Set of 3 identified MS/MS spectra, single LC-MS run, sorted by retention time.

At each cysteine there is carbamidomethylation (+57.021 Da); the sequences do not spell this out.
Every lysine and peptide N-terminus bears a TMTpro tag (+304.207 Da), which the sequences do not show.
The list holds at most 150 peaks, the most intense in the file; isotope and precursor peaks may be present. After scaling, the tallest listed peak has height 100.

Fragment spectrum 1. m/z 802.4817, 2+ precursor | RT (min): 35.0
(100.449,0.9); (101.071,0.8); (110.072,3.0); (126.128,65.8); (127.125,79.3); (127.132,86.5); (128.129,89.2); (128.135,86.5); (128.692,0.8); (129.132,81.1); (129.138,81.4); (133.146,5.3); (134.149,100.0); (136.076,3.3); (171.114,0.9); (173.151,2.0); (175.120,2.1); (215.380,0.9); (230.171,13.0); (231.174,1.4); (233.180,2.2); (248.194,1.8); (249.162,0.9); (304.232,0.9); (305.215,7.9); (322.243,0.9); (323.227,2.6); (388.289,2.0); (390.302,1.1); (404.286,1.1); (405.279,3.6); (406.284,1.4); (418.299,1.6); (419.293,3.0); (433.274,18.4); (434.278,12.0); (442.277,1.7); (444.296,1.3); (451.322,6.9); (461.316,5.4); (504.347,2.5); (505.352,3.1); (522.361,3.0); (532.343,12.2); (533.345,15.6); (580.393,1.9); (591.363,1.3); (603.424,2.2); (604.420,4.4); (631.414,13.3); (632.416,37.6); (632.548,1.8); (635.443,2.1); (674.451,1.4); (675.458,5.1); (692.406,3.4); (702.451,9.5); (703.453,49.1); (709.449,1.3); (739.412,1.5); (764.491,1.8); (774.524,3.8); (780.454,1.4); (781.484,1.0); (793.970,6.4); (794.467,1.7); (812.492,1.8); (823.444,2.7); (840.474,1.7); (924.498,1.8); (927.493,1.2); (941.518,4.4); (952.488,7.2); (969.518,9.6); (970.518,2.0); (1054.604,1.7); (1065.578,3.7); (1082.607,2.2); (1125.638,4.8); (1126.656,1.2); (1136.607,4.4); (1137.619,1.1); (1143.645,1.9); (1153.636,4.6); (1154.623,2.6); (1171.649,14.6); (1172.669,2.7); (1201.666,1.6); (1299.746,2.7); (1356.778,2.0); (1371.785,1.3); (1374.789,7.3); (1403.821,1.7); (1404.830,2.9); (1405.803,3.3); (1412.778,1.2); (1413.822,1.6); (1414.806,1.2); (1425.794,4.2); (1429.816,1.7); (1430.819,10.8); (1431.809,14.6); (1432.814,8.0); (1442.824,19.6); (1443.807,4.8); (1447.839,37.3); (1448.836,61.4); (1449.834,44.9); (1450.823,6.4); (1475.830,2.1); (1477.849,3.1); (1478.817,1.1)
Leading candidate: RFTMELAK, probable, 90%
Monoisotopic mass: 1602.9413 Da; Precursor error: +4.7 ppm; Bond coverage: 5 of 7; Order not shown by the fragments: F2-M4
Peak assignments: 134.149: tag reporter | 128.129: tag reporter | 127.132: tag reporter | 128.135: tag reporter | 129.138: tag reporter | 129.132: tag reporter | 127.125: tag reporter | 126.128: tag reporter | 969.518: b5 | 305.215: cleaved tag | 952.488: b5-NH3 | 451.322: y1 | 793.970: parent-NH3++ | 461.316: b1 | 133.146: tag reporter | 1125.638: y7-H2O | 1153.636: b7 | 941.518: a5 | 1136.607: b7-NH3 | 1065.578: b6-NH3 | 692.406: b3-NH3 | 522.361: y2 | 823.444: b4-NH3 | 504.347: y2-H2O | 1082.607: b6 | 635.443: y3 | 970.518: b5 M+1 | 580.393: a2 | 1143.645: y7 | 764.491: y4 | 794.467: parent-NH3++ M+1 | 840.474: b4 | 1054.604: a6 | 591.363: b2-NH3 | 1137.619: b7-NH3 M+1

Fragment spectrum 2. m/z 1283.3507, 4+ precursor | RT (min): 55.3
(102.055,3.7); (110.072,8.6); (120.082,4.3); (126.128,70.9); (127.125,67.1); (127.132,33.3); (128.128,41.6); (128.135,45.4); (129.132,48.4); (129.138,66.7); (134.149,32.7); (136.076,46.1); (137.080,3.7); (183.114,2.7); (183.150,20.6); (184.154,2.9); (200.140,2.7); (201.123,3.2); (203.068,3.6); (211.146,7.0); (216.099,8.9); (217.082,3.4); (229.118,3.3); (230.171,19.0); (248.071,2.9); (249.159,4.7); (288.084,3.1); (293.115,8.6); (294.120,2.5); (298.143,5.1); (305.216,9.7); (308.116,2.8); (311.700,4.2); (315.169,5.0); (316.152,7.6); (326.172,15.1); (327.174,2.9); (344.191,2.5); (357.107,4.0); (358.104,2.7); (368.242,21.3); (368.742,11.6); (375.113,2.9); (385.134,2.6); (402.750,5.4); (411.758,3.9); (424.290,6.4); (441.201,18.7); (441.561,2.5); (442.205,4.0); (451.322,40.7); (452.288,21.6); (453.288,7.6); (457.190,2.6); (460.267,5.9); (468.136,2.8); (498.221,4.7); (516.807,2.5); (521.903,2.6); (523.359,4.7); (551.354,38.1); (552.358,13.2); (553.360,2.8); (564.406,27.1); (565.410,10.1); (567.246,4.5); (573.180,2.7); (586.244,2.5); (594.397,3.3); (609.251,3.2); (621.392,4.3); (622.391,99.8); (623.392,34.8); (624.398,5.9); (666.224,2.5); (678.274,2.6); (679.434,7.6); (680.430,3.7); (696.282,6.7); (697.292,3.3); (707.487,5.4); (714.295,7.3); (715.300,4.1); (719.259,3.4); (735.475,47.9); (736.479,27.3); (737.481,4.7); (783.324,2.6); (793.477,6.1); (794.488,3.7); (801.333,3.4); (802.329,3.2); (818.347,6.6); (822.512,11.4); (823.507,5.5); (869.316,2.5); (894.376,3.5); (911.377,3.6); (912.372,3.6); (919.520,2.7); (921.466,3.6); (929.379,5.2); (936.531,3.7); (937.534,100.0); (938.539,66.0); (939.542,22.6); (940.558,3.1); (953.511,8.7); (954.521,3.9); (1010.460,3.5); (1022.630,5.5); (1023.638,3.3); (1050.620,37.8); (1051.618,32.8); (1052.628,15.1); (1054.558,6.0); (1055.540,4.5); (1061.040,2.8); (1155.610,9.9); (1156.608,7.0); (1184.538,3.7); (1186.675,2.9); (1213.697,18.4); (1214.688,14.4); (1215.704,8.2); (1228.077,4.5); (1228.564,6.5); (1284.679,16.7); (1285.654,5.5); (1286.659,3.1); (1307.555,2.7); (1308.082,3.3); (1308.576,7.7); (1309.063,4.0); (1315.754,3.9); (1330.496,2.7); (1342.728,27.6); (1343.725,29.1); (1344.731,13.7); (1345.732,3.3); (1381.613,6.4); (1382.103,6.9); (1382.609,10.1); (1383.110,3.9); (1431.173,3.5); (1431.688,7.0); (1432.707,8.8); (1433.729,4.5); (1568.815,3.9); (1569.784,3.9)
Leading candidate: FVAISDLYEPIDDGSESQVFCSCSYDATTHFETTCNDIK, confident, 99%
Monoisotopic mass: 5129.3390 Da; Precursor error: +6.8 ppm; Bond coverage: 16 of 38; Order not shown by the fragments: Y8-E9, P10-D26, A27-E32
Peak assignments: 937.534: b6 | 622.391: b3 | 126.128: tag reporter | 127.125: tag reporter | 129.138: tag reporter | 938.539: b6 M+1 | 129.132: tag reporter | 735.475: b4 | 136.076: imm. Y | 128.135: tag reporter | 128.128: tag reporter | 451.322: y1 | 551.354: b2 | 1050.620: b7 | 623.392: b3 M+1 | 127.132: tag reporter | 1051.618: b7 M+1 | 134.149: tag reporter | 1343.725: b9 M+1 | 1342.728: b9 | 736.479: b4 M+1 | 564.406: y2 | 939.542: b6 M+2 | 452.288: b1 | 183.150: int(PI-CO) | 441.201: int(PIDD) | 326.172: int(PID) | 1052.628: b7 M+2 | 1344.731: b9 M+2 | 552.358: b2 M+1 | 822.512: b5 | 565.410: y2 M+1 | 1155.610: y7 | 305.216: cleaved tag | 216.099: int(SQ) | 953.511: y5 | 293.115: int(YE) | 110.072: imm. H | 453.288: b1 M+1 | 679.434: y3 | 316.152: int(ISD) | 211.146: int(PI) | 1156.608: y7 M+1 | 424.290: a1 | 793.477: y4 | 1054.558: y6 | 624.398: b3 M+2 | 1022.630: a7 | 298.143: int(ISD-H2O) | 315.169: int(SQV) | 498.221: int(PIDDG) | 737.481: b4 M+2 | 523.359: a2 | 120.082: imm. F | 442.205: int(PIDD) M+1 | 954.521: y5 M+1 | 102.055: imm. E | 137.080: imm. Y M+1 | 921.466: y13++ | 203.068: int(SD) | 217.082: int(SE) | 1345.732: b9 M+3 | 229.118: int(DL) | 1023.638: a7 M+1 | 594.397: a3 | 201.123: int(IS) | 288.084: int(DDG) | 248.071: int(CS) | 184.154: int(PI-CO) M+1 | 375.113: int(DDGS) | 327.174: int(PID) M+1 | 553.360: b2 M+2 | 183.114: int(IS-H2O) | 919.520: b6-H2O | 294.120: int(YE) M+1

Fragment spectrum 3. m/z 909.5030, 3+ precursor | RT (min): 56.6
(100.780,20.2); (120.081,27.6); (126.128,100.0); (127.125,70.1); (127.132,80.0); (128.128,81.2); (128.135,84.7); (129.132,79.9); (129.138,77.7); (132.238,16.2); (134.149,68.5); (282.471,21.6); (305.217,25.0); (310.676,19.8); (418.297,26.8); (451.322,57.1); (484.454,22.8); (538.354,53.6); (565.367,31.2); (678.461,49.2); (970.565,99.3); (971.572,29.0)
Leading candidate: LFLYEPAGTETFSVESISK, probable, 90%
Monoisotopic mass: 2725.4711 Da; Precursor error: +5.9 ppm; Bond coverage: 6 of 18; Order not shown by the fragments: Y4-E5, P6-I17
Peak assignments: 126.128: tag reporter | 970.565: b5 | 128.135: tag reporter | 128.128: tag reporter | 127.132: tag reporter | 129.132: tag reporter | 129.138: tag reporter | 127.125: tag reporter | 134.149: tag reporter | 451.322: y1 | 538.354: y2 | 678.461: b3 | 565.367: b2 | 971.572: b5 M+1 | 120.081: imm. F | 418.297: b1 | 305.217: cleaved tag

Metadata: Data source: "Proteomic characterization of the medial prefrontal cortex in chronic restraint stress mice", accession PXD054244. The sample was prepared from Mus musculus. Sample conditions: material: medial prefrontal cortex. Cleavage enzyme: trypsin. Acquisition instrument: Orbitrap Fusion Lumos.